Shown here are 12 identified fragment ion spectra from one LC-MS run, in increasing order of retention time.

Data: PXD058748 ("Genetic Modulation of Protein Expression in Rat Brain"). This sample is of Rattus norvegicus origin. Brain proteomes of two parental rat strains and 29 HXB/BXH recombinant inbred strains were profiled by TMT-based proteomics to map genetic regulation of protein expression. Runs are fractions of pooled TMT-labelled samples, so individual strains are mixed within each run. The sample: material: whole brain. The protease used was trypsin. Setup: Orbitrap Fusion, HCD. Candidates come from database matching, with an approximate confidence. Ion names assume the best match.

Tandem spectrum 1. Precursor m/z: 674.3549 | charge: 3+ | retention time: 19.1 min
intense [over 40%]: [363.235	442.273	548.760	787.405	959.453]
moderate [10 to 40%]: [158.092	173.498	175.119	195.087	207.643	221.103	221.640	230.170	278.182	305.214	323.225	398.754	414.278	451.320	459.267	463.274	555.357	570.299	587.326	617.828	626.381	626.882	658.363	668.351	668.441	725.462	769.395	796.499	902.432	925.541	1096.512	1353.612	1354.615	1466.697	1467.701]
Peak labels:
mz,ion
175.119,y1
459.267,y5
587.326,y6
658.363,y7
787.405,y8
902.432,y9
959.453,y10
1096.512,y11
548.760,y11^2+
1353.612,y14
1466.697,y15
442.273,b1
221.640,b1^2+
555.357,b2
278.182,b2^2+
668.441,b3
725.462,b4
363.235,b4^2+
796.499,b5
398.754,b5^2+
925.541,b6
463.274,b6^2+
617.828,b9^2+
158.092,y1-NH3
570.299,y6-NH3
769.395,y8-H2O
414.278,a1
668.351,precursor-H2O^3+
195.087,int(HG)
305.214,whole tag
1354.615,y14 isotope
1467.701,y15 isotope
Sequences that fit:
1) [TMTpro]-HLLGAEHGDEAQGGGLR	very strong
Theoretical neutral mass: 2020.0411 Da; Species: Rattus norvegicus

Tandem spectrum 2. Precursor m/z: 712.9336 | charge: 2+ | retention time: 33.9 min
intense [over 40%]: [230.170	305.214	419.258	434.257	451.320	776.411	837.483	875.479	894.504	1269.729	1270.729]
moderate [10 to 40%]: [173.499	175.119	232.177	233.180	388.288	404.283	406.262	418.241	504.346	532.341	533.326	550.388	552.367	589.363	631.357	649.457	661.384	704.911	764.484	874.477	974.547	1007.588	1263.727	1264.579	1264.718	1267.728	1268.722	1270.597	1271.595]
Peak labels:
mz,ion
451.320,y1
550.388,y2
649.457,y3
764.484,y4
434.257,b1
533.326,b2
661.384,b3
776.411,b4
875.479,b5
974.547,b6
406.262,a1
305.214,whole tag
Sequences that fit:
1) [TMTpro]-EVQDVVK[TMTpro]	very strong
Theoretical neutral mass: 1423.8532 Da; Species: Rattus norvegicus

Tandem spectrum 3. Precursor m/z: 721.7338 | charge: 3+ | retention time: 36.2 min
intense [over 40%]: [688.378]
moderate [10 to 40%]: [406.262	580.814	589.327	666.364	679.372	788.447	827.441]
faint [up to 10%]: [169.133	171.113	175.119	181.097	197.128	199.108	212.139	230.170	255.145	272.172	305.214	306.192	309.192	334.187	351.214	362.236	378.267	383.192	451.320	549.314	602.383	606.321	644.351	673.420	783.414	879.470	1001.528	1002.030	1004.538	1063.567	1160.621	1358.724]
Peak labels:
mz,ion
175.119,y1
272.172,y2
827.441,y7
589.327,y10^2+
688.378,y12^2+
879.470,y16^2+
406.262,b1
602.383,b3
673.420,b4
788.447,b5
255.145,y2-NH3
1063.567,y9-NH3
1160.621,y10-NH3
580.814,y10-NH3^2+
1358.724,y12-NH3
679.372,y12-H2O^2+
378.267,a1
169.133,int(PV-CO)
171.113,int(VA)
181.097,int(PT-H2O)
197.128,int(PV)
199.108,int(PT)
351.214,int(PPR)
383.192,int(PVAD)
549.314,int(PTPPR)
305.214,whole tag
Sequences that fit:
1) [TMTpro]-TPVADPTPPRPPPYTPR	very strong
Theoretical neutral mass: 2162.1809 Da; Species: Rattus norvegicus

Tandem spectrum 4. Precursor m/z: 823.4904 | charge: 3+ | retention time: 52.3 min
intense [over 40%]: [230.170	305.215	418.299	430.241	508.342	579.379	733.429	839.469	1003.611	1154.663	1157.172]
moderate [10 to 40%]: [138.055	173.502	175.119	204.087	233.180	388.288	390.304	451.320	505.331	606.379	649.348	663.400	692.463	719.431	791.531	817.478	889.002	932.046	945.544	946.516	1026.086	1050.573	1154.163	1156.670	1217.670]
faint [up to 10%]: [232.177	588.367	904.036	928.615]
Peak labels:
mz,ion
451.320,y1
508.342,y2
579.379,y3
692.463,y4
791.531,y5
1003.611,y7
932.046,y13^2+
1026.086,y15^2+
418.299,b1
505.331,b2
606.379,b3
663.400,b4
817.478,b6
946.516,b7
733.429,b9^2+
839.469,b11^2+
889.002,b12^2+
945.544,b13^2+
588.367,b3-H2O
390.304,a1
305.215,whole tag
Sequences that fit:
1) [TMTpro]-LSTGPGESK[TMTpro]PDVLAGK[TMTpro]	very strong
Theoretical neutral mass: 2467.4468 Da

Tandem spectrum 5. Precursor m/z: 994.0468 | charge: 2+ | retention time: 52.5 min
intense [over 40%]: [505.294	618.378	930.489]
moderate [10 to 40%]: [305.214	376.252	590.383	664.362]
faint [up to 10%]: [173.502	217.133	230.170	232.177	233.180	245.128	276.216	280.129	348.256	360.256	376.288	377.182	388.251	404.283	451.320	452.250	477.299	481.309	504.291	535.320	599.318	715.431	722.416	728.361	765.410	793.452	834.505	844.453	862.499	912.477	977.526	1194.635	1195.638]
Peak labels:
mz,ion
451.320,y1
1194.635,y8
404.283,b1
722.416,b4
793.452,b5
376.288,a1
305.214,whole tag
1195.638,y8 isotope
Sequences that fit:
1) [TMTpro]-VFGNAPPSTMTEK[TMTpro]	strong
Theoretical neutral mass: 1986.0741 Da

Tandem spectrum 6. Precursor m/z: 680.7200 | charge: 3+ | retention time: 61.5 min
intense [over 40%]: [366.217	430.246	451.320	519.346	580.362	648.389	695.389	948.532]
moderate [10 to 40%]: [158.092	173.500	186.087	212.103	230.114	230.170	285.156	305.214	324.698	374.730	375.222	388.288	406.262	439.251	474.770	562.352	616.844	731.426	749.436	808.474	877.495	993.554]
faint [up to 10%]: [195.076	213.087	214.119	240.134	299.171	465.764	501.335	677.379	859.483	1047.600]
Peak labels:
mz,ion
451.320,y1
580.362,y2
695.389,y3
808.474,y4
993.554,y6
406.262,b1
519.346,b2
648.389,b3
749.436,b4
877.495,b5
948.532,b6
1047.600,b7
562.352,y2-H2O
677.379,y3-H2O
501.335,b2-H2O
731.426,b4-H2O
859.483,b5-H2O
158.092,int(NA-CO)
186.087,int(NA)
212.103,int(TQ-H2O)
214.119,int(VN)
230.114,int(TQ)
285.156,int(AVN)
299.171,int(QAV)
305.214,whole tag
Sequences that fit:
1) [TMTpro]-TIETQAVNALDEK[TMTpro]	very strong
Theoretical neutral mass: 2039.1396 Da; Species: Rattus norvegicus

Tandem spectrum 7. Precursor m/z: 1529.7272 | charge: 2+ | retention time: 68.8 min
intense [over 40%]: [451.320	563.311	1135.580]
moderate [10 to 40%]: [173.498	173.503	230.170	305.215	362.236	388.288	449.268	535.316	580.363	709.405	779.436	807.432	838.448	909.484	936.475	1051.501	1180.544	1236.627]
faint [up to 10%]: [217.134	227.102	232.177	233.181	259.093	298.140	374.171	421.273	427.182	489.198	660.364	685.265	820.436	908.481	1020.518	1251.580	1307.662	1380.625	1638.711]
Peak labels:
mz,ion
451.320,y1
580.363,y2
709.405,y3
838.448,y4
909.484,y5
1135.580,y7
1236.627,y8
1307.662,y9
362.236,b1
449.268,b2
563.311,b3
660.364,b4
807.432,b5
936.475,b6
1051.501,b7
1180.544,b8
1251.580,b9
1380.625,b10
1638.711,b12
820.436,y4-H2O
1020.518,y6-H2O
421.273,a2
535.316,a3
779.436,a5
908.481,a6
227.102,int(PE)
259.093,int(EE)
298.140,int(PEA)
374.171,int(PFE)
427.182,int(PEAE)
489.198,int(PFED)
685.265,int(PEAEEE)
305.215,whole tag
Sequences that fit:
1) [TMTpro]-GSNPFEDEAEEELATPEAEEEK[TMTpro]	very strong
Theoretical neutral mass: 3057.4435 Da; Species: Rattus norvegicus

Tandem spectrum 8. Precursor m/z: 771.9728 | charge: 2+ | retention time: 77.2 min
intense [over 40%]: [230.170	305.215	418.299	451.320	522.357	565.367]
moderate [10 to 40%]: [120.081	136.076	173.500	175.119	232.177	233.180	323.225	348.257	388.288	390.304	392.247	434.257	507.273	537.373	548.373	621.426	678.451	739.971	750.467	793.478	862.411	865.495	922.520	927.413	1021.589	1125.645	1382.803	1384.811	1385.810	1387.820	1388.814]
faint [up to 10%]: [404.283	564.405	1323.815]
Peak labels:
mz,ion
451.320,y1
522.357,y2
621.426,y3
750.467,y4
865.495,y5
1125.645,y7
418.299,b1
565.367,b2
678.451,b3
793.478,b4
922.520,b5
1021.589,b6
390.304,a1
537.373,a2
120.081,imm. F
305.215,whole tag
Sequences that fit:
1) [TMTpro]-LFLDEVAK[TMTpro]	very strong
Theoretical neutral mass: 1541.9314 Da; Species: Rattus norvegicus

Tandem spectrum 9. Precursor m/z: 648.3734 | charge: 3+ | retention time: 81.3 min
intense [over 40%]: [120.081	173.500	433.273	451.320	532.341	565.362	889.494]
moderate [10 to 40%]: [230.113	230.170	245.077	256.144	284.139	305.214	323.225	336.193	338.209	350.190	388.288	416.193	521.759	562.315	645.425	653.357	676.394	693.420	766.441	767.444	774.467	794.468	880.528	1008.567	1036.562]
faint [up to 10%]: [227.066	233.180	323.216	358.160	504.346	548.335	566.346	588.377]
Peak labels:
mz,ion
451.320,y1
565.362,y2
693.420,y3
794.468,y4
433.273,b1
532.341,b2
645.425,b3
774.467,b4
889.494,b5
1036.562,b6
548.335,y2-NH3
676.394,y3-NH3
504.346,a2
1008.567,a6
227.066,int(ED-H2O)
230.113,int(TQ)
245.077,int(ED)
358.160,int(IED)
120.081,imm. F
305.214,whole tag
Sequences that fit:
1) [TMTpro]-QVIEDFITQNK[TMTpro]	very strong
Theoretical neutral mass: 1942.1021 Da; Species: Rattus norvegicus

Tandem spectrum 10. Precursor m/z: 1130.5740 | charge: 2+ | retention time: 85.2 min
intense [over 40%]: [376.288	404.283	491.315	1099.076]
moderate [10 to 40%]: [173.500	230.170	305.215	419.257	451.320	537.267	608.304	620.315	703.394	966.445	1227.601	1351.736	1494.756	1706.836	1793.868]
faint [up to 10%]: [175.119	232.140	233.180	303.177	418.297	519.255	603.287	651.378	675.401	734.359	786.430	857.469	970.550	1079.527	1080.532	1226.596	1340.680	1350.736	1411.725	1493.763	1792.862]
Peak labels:
mz,ion
175.119,y1
232.140,y2
303.177,y3
620.315,y6
734.359,y7
966.445,y9
1079.527,y10
1226.596,y11
404.283,b1
491.315,b2
703.394,b4
603.287,y6-NH3
1493.763,y14-CH4SO
1792.862,y17-CH4SO
786.430,b5-CH4SO
857.469,b6-CH4SO
970.550,b7-CH4SO
376.288,a1
675.401,a4
305.215,whole tag
1080.532,y10 isotope
1227.601,y11 isotope
Sequences that fit:
1) [TMTpro]-VSPDM[Oxidation]AIFITMNPGYAGR	very strong
Theoretical neutral mass: 2259.1353 Da

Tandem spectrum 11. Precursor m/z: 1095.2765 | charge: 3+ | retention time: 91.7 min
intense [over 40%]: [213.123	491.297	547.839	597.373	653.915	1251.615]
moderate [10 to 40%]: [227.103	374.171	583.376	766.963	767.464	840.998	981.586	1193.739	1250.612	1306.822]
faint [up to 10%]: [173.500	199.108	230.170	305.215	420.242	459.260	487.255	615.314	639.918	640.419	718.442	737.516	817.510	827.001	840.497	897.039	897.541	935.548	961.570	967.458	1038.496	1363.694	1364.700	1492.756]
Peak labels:
mz,ion
213.123,y2
1250.612,y12
1363.694,y13
737.516,b1
981.586,b3
491.297,b3^2+
547.839,b4^2+
1193.739,b5
597.373,b5^2+
1306.822,b6
653.915,b6^2+
766.963,b8^2+
840.497,b9^2+
897.039,b10^2+
199.108,int(PE-CO)
227.103,int(PE)
374.171,int(PEF)
487.255,int(LPEF)
615.314,int(PEFLQ)
305.215,whole tag
767.464,b8^2+ isotope
840.998,b9^2+ isotope
897.541,b10^2+ isotope
1251.615,y12 isotope
1364.700,y13 isotope
Sequences that fit:
1) [TMTpro]-K[TMTpro]EDLVLPEFLQLPSQRPGSQEAPP	strong
Theoretical neutral mass: 3282.8109 Da; Species: Rattus norvegicus

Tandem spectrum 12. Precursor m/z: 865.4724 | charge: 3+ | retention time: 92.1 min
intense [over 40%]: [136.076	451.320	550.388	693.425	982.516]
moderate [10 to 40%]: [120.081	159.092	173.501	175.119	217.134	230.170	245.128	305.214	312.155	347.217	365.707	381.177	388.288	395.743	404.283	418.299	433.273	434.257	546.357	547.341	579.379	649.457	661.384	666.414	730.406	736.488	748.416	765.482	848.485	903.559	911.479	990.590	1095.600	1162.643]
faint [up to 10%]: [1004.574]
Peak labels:
mz,ion
451.320,y1
550.388,y2
649.457,y3
736.488,y4
434.257,b1
547.341,b2
661.384,b3
748.416,b4
911.479,b5
982.516,b6
1095.600,b7
730.406,b4-H2O
217.134,int(PF-CO)
245.128,int(PF)
120.081,imm. F
136.076,imm. Y
305.214,whole tag
Sequences that fit:
1) [TMTpro]-ELNSYAIPFLGSDM[Oxidation]SVVK[TMTpro]	very strong
Theoretical neutral mass: 2593.3959 Da; Species: Rattus norvegicus